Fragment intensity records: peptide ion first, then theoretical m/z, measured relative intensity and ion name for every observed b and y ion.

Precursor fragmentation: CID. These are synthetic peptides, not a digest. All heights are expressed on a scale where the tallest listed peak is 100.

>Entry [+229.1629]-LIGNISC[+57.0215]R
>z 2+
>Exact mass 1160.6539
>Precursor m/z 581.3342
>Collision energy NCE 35
# m/z	rel. int.	annotation
175.12	5	y1
335.15	3	y2
343.25	50	b1
422.18	8	y3
456.34	32	b2
513.36	8	b3
535.27	6	y4
627.40	48	b4
649.31	6	y5
706.33	67	y6
740.49	49	b5
819.41	100	y7
827.52	34	b6
987.55	18	b7
END

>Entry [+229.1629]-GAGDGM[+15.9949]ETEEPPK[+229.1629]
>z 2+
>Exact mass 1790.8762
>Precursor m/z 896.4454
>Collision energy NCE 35
# m/z	rel. int.	annotation
376.28	38	y1
473.33	13	y2
570.38	100	y3
587.30	1	b5
603.30	2	y8(2+)
631.81	88	y9(2+)
699.42	10	y4
828.47	9	y5
863.38	5	b7
964.42	8	b8
1093.47	12	b9
1205.59	3	y8
1222.51	64	b10
1319.56	3	b11
1416.61	1	b12
END

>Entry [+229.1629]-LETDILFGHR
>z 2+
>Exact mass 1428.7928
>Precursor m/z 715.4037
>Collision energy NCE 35
# m/z	rel. int.	annotation
312.18	2	y2
315.18	6	y5(2+)
343.25	11	b1
369.20	4	y3
472.30	17	b2
516.27	6	y4
573.34	5	b3
628.35	7	b9(2+)
629.35	10	y5
688.37	100	b4
742.44	85	y6
801.46	16	b5
857.46	6	y7
914.54	20	b6
958.51	20	y8
1061.61	13	b7
1087.55	20	y9
1118.63	16	b8
1255.69	14	b9
END

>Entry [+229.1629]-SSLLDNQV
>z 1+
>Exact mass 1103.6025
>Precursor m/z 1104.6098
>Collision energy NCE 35
# m/z	rel. int.	annotation
404.23	5	b2
517.32	13	b3
588.30	2	y5
630.40	16	b4
745.43	100	b5
859.47	18	b6
987.53	43	b7
END

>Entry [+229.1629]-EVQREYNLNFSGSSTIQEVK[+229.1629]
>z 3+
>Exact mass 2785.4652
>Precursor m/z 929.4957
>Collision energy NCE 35
# m/z	rel. int.	annotation
359.21	17	b1
376.28	67	y1
475.34	50	y2
560.82	8	y8(2+)
586.34	17	b3
604.39	50	y3
631.34	17	b8(2+)
632.85	8	y10(2+)
688.36	83	b9(2+)
706.39	8	y11(2+)
732.45	100	y4
742.44	8	b4
761.90	25	b10(2+)
763.41	17	y12(2+)
805.41	42	b11(2+)
833.92	33	b12(2+)
845.53	50	y5
871.48	25	b5
876.97	33	y14(2+)
877.44	92	b13(2+)
920.96	33	b14(2+)
946.58	25	y6
958.50	8	y15(2+)
971.48	50	b15(2+)
1028.02	58	b16(2+)
1033.61	33	y7
1034.55	25	b6
1092.05	50	b17(2+)
1120.64	8	y8
1148.59	33	b7
1156.57	75	b18(2+)
1177.66	25	y9
1206.11	33	b19(2+)
1261.67	17	b8
1264.69	25	y10
1375.72	8	b9
1411.76	8	y11
1525.81	8	y12
END

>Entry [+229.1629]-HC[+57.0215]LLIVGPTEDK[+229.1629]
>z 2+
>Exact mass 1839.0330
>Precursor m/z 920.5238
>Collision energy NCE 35
# m/z	rel. int.	annotation
367.23	17	b1
376.28	40	y1
438.24	1	y6(2+)
491.30	8	y2
527.26	12	b2
620.35	3	y3
640.34	22	b3
721.39	3	y4
753.43	59	b4
818.45	29	y5
866.51	72	b5
875.47	100	y6
965.58	56	b6
974.54	55	y7
1022.60	18	b7
1087.62	30	y8
1200.70	15	y9
1313.79	7	y10
1349.74	3	b10
1464.77	16	b11
1473.82	9	y11
END

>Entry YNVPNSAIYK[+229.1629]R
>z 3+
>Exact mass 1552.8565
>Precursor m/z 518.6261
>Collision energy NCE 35
# m/z	rel. int.	annotation
175.12	1	y1
278.11	21	b2
348.22	1	y3(2+)
377.18	10	b3
440.28	2	y5(2+)
474.23	1	b4
483.80	2	y6(2+)
540.82	5	y7(2+)
588.28	2	b5
589.35	100	y8(2+)
638.88	25	y9(2+)
690.38	2	b10(2+)
695.90	3	y10(2+)
END

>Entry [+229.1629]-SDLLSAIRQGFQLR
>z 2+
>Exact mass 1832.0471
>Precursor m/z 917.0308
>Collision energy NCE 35
# m/z	rel. int.	annotation
317.20	1	b1
416.26	1	y3
432.23	16	b2
543.33	1	b8(2+)
545.31	7	b3
563.33	2	y4
588.34	2	y10(2+)
620.35	5	y5
635.87	2	b10(2+)
644.88	3	y11(2+)
658.40	7	b4
701.42	100	y12(2+)
709.40	2	b11(2+)
745.43	6	b5
748.41	10	y6
758.93	5	y13(2+)
773.43	11	b12(2+)
816.47	7	b6
829.97	16	b13(2+)
929.55	6	b7
1017.60	2	y8
1085.65	7	b8
1088.63	2	y9
1175.66	3	y10
1213.71	1	b9
1270.73	1	b10
1288.75	2	y11
1401.83	5	y12
1417.80	1	b11
1545.86	1	b12
1658.94	8	b13
END

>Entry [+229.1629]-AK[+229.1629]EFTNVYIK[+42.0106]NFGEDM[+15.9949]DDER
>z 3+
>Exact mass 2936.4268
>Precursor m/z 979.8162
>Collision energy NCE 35
# m/z	rel. int.	annotation
304.16	12	y2
394.26	6	b3(2+)
419.19	11	y3
463.16	1	y7(2+)
467.79	2	b4(2+)
534.22	7	y4
575.34	40	b6(2+)
624.87	55	b7(2+)
658.47	8	b2
681.25	18	y5
706.40	74	b8(2+)
707.28	10	y11(2+)
762.94	84	b9(2+)
763.83	19	y12(2+)
787.51	2	b3
796.28	15	y6
845.36	5	y13(2+)
848.00	100	b10(2+)
894.89	6	y14(2+)
905.02	80	b11(2+)
925.32	10	y7
934.58	4	b4
951.91	3	y15(2+)
1007.06	8	b13(2+)
1035.62	4	b5
1071.59	28	b14(2+)
1075.97	1	y17(2+)
1129.41	42	y9
1149.67	6	b6
1202.62	4	b16(2+)
1243.45	32	y10
1248.74	16	b7
1260.13	9	b17(2+)
1317.64	22	b18(2+)
1319.12	4	y19(2+)
1382.16	4	b19(2+)
1411.80	7	b8
1413.56	18	y11
1524.88	7	b9
1526.64	9	y12
1689.71	4	y13
1694.99	2	b10
END